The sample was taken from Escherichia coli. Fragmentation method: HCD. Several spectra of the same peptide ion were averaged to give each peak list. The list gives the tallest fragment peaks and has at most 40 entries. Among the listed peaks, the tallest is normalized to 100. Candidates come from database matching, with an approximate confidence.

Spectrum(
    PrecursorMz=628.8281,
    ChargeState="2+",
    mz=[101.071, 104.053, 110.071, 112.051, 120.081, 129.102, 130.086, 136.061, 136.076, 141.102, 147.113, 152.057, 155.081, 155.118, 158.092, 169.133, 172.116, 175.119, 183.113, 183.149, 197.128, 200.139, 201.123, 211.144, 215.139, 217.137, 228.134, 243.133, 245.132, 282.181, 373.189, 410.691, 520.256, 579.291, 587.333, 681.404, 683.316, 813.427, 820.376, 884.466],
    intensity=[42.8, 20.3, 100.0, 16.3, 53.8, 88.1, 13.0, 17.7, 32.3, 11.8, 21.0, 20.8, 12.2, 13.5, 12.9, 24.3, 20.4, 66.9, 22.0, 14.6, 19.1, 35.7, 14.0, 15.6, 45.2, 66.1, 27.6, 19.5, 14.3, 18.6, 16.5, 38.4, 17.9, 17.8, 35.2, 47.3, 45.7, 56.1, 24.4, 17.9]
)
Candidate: MIQAPEPLMAR, 99%
Modifications: none | Share of listed intensity explained: 29% | Bond coverage: 5 of 10
Fragment annotation:
imm Q	101.07
imm M	104.05
y1-NH3	158.09
y1	175.12
a2	217.14
b2	245.13
b3	373.19
y5	587.33
y7	813.43
y8	884.47